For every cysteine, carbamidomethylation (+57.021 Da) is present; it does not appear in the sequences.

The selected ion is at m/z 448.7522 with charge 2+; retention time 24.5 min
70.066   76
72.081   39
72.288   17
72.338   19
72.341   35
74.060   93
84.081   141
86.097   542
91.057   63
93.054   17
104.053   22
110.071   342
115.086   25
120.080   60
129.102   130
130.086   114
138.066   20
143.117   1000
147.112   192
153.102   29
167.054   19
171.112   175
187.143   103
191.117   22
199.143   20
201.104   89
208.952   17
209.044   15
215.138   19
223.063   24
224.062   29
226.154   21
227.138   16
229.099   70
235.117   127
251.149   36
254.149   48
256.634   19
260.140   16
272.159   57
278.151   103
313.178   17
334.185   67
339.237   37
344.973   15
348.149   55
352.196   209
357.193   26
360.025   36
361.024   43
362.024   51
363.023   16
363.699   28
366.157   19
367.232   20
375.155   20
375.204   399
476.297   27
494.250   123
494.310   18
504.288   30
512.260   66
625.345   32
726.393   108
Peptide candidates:
  GLTLHPMK (prob. 99%)
Mods: none
Error: -5.7 ppm
Cleavages seen: 6 of 7
From protein: Nitrogen regulatory protein P-II (glnB, A0A0K2GJU3)
Residues: 3-10
Protein's organism: Nitrospira moscoviensis
Precursor neutral mass: 895.490 Da
Order not fixed by the main ion series: G1-L2
Peak identities:
- 70.066: imm. P
- 74.060: imm. T
- 84.081: imm. K-NH3
- 86.097: imm. L/I
- 104.053: imm. M
- 110.071: imm. H
- 129.102: y1-H2O
- 130.086: y1-NH3
- 143.117: a2
- 147.112: y1
- 153.102: b2-H2O
- 171.112: b2
- 187.143: internal LT-CO
- 201.104: internal PM-CO
- 215.138: internal LT
- 229.099: internal PM
- 235.117: internal HP
- 251.149: internal LH
- 254.149: b3-H2O
- 256.634: y4++
- 260.140: y2-H2O
- 272.159: b3
- 278.151: y2
- 313.178: y5++
- 334.185: internal TLH-H2O
- 352.196: internal TLH
- 357.193: y3-H2O
- 363.699: y6++
- 366.157: internal HPM
- 367.232: b4-H2O
- 375.204: y3
- 494.250: y4-H2O
- 504.288: b5-H2O
- 512.260: y4
- 625.345: y5
- 726.393: y6

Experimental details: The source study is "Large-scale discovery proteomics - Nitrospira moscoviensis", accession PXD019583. Sample species: Nitrospira moscoviensis. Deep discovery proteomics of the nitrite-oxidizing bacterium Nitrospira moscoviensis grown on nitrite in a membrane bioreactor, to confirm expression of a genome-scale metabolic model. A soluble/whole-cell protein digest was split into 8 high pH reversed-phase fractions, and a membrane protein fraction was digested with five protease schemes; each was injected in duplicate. Recorded for this sample: run type: fraction series; strain: M-1; genome: NZ_CP011801.1; material: cells; medium: NOB mineral salts medium with nitrite; setting: membrane bioreactor, steady state; extract: soluble protein fraction, high pH reversed-phase fractionated; fraction: high pH fraction 5. The digest was prepared with trypsin. The measurements were made on Q Exactive.